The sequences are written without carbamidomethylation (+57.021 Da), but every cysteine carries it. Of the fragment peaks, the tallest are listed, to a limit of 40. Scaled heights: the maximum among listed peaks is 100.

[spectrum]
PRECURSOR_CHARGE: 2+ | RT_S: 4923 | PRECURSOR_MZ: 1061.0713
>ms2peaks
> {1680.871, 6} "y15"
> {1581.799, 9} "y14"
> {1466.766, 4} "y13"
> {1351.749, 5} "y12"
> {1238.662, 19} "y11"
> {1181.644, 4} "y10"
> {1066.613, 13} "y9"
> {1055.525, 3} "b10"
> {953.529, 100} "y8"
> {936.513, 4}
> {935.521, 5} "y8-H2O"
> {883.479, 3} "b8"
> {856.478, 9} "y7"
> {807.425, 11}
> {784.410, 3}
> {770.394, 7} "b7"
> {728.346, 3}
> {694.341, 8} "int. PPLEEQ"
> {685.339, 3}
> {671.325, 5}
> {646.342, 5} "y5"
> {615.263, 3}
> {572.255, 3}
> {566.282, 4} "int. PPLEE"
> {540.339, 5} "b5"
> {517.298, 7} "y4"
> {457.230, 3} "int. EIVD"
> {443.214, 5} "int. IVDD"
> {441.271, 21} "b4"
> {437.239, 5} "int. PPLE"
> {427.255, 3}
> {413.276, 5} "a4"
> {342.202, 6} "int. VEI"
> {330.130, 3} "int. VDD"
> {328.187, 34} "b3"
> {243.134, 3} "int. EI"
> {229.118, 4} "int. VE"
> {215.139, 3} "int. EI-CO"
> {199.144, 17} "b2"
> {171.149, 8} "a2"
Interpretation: VVEIVDDLGDIPPLEEQIK (secure, 99%)
Modified residues: none
Chemical formula: C95H157N21O33
Error: +1.3 ppm
Bonds covered: 13 of 18
Measured neutral mass: 2120.128 Da

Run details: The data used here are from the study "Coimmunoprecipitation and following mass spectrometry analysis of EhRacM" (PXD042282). Derived from Entamoeba histolytica HM-1:IMSS. Conditions of this sample: strain: HM-1:IMSS; material: trophozoites; genotype: HA-EhRacM overexpression; treatment: DSP crosslinking; medium: BIS medium; extract: anti-HA co-immunoprecipitation eluate. The proteins had been digested by trypsin. The instrument used was Orbitrap Fusion Lumos.